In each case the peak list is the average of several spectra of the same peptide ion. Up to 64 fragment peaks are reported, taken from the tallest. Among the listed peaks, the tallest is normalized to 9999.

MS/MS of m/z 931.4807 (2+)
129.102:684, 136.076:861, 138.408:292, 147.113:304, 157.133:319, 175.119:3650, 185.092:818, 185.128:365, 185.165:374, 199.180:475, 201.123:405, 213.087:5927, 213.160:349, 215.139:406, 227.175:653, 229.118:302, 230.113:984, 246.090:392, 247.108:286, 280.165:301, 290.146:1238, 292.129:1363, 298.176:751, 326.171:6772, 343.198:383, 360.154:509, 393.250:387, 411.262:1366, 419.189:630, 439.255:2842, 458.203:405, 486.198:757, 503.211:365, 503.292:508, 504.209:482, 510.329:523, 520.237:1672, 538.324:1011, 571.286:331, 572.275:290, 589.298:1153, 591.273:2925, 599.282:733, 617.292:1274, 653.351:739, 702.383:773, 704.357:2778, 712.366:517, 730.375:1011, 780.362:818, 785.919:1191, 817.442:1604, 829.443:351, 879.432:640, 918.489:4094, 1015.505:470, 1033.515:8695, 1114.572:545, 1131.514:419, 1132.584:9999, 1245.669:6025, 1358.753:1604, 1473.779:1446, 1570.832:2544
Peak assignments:
1132.584 y10
1033.515 y9
326.171 int. PDL
1245.669 y11
213.087 int. PD
918.489 y8
175.119 y1
591.273 y5
439.255 int. PDLL
704.357 y6
1570.832 y14
520.237 y4
817.442 y7
1358.753 y12
1473.779 y13
292.129 b3
617.292 b6
290.146 y2
785.919 y14^2
589.298 a6
538.324 int. PDLLV
730.375 b7
185.092 int. PD-CO
702.383 a7
486.198 b5-H2O
653.351 int. PDLLVD
599.282 b6-H2O
227.175 int. LL
419.189 y3
1114.572 y10-H2O
712.366 b7-H2O
360.154 int. FPD
504.209 b5
199.180 int. LL-CO
1015.505 y9-H2O
215.139 int. TL
201.123 int. DL-CO
185.165 int. LV-CO
185.128 int. LA
503.211 y4-NH3
829.443 b8
213.160 int. LV
157.133 int. LA-CO
229.118 int. DL
Best hit: SGFPDLLVDTLLATEDR
Reliability: confident
Elemental formula: C82H132N20O29; Intensity explained: 88%; Bond coverage: 14 of 16; Protein's organism: Escherichia coli

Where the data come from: The sample originates from Escherichia coli. Dissociation method: HCD.